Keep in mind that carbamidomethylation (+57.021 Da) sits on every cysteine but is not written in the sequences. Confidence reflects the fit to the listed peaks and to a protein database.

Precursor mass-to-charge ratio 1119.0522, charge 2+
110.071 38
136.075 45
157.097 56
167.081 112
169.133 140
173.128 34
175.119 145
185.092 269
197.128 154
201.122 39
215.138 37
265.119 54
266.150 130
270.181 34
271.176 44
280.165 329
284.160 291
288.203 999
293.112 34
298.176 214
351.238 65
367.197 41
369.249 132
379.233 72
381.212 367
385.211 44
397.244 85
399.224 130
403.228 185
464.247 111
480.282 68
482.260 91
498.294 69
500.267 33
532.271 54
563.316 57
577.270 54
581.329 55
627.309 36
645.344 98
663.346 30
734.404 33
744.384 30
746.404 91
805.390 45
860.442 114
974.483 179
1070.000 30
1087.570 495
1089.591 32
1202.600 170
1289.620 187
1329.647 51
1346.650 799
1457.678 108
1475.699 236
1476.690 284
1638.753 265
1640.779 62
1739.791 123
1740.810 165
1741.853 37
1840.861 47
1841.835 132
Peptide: VPSLTTYEGSDLNNTLEDLR [0.99]
Mods: none
Monoisotopic mass: 2236.0859 Da
Intensity explained: 81%
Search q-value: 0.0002
Observed mass: 2236.090 Da
Peak identities: y2 288.203, y12 1346.650, y9 1087.570, int(PSL-H2O) 280.165, b3 284.160, y13 M+1 1476.690, int(PS) 185.092, y14 1638.753, y13 1475.699, int(PSL) 298.176, y11 1289.620, y3 403.228, y8 974.483, y10 1202.600, b2 197.128, y1 175.119, a2 169.133, a4 369.249, int(PSLT) 399.224, b3-H2O 266.150, y15 1739.791, y7 860.442, int(PS-H2O) 167.081, y13-H2O 1457.678, y6 746.404, b4 397.244, b4-H2O 379.233, b5 498.294, b5-H2O 480.282, int(PS-CO) 157.097, b6-H2O 581.329, int(TY) 265.119, y4 532.271, y16 1840.861, imm Y 136.075, y2-NH3 271.176, int(SL) 201.122, int(LT) 215.138, int(SL-CO) 173.128, int(YE) 293.112, int(PSLTT) 500.267, b7-H2O 744.384

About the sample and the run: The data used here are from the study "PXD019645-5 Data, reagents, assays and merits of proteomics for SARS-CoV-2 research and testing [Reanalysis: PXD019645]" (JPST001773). For digestion, trypsin was used. MS used: Orbitrap Fusion Lumos.